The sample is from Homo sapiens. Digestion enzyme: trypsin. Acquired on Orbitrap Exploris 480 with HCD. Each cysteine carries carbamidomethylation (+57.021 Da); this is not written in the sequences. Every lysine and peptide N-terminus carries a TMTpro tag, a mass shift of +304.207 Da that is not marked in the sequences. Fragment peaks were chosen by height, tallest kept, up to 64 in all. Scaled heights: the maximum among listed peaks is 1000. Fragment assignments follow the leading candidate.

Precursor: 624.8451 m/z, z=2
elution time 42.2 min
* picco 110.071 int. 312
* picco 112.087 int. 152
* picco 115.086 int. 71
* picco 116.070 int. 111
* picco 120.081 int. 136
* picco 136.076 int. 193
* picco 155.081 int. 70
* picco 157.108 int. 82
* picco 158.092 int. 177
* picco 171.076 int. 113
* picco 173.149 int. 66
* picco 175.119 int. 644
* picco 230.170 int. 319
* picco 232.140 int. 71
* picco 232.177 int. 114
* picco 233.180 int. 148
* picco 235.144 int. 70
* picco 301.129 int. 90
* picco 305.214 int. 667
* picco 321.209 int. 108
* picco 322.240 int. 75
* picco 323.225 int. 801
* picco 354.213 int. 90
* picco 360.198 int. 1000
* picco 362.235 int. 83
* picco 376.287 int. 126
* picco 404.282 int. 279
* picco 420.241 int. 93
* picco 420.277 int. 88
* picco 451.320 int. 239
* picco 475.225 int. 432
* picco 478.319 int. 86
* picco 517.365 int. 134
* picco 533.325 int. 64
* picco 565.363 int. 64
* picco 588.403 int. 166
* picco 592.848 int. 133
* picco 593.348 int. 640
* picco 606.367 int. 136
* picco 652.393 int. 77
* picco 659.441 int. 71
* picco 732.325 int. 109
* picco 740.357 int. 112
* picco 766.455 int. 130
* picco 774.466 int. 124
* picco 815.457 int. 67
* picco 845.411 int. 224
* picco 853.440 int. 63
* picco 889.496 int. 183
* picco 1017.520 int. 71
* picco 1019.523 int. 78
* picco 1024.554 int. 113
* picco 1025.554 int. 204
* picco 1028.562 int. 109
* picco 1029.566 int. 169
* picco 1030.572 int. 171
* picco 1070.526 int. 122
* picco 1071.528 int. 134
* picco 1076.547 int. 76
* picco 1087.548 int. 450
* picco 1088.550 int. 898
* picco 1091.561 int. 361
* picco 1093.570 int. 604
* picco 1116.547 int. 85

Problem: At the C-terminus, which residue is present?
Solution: Arginine (R).

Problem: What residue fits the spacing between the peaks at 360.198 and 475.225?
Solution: The peaks are 115.027 apart, matching aspartate (D) with residue mass 115.027.

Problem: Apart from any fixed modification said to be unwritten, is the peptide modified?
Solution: No.

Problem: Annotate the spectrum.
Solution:
ion	m/z
y1	175.119
y2	232.140
y3	360.198
y4	475.225
y7	732.325
y8	845.411
b1	404.282
b2	517.365
b3	588.403
b4	659.441
b5	774.466
b6	889.496
y1-H2O	157.108
y1-NH3	158.092
a1	376.287
Imm-R-NH3	112.087
intact tag	305.214

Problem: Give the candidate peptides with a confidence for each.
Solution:
1) VLAADDQGR, confident, 99%